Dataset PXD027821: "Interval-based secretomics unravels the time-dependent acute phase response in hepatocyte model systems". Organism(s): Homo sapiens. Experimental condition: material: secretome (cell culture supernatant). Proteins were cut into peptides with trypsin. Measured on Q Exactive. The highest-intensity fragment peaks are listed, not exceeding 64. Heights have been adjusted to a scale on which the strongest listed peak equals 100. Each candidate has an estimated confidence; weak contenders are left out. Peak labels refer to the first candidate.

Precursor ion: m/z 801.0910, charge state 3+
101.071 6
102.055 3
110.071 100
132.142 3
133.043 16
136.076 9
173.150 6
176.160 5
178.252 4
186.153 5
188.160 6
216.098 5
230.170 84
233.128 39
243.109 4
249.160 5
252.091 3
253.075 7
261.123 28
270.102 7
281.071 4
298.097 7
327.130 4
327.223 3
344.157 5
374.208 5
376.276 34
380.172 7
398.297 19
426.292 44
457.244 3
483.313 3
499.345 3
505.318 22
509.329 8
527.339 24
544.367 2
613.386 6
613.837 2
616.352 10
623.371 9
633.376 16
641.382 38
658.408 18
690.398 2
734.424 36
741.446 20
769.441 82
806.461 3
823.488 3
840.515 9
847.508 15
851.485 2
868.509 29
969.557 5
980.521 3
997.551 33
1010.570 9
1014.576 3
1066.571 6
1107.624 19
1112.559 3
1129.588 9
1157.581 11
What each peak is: y1 376.276 | y2 505.318 | y3 633.376 | y4 734.424 | y5 847.508 | y6 1010.570 | y7 1107.624 | b1 327.223 | b2 426.292 | b3 527.339 | b4 641.382 | b5 769.441 | b6 868.509 | b7 997.551 | b8 1157.581 | y3-NH3 616.352 | y8-H2O^2 613.837 | b3-H2O 509.329 | b4-H2O 623.371 | b6-NH3 851.485 | b7-NH3 980.521 | a2 398.297 | a3 499.345 | a4 613.386 | a5 741.446 | a6 840.515 | a7 969.557 | a8 1129.588 | internal TN 216.098 | internal PY-CO 233.128 | internal NQ 243.109 | internal PY 261.123 | internal C[+57.0215]H-CO 270.102 | internal C[+57.0215]H 298.097 | internal TNQ 344.157 | internal PYL 374.208 | imm(Q) 101.071 | imm(E) 102.055 | imm(H) 110.071 | imm(C(cam)) 133.043 | imm(Y) 136.076 | tag ion 230.170
Suggested sequence: [+229.1629]-PVTNQVEC[+57.0215]HPYLTQEK[+229.1629] [99%]
Theoretical neutral mass: 2400.2513 Da; Mass error: -0.1 ppm; Intensity explained: 89%; Measured neutral mass: 2400.251 Da; Residues whose order the peaks leave open: none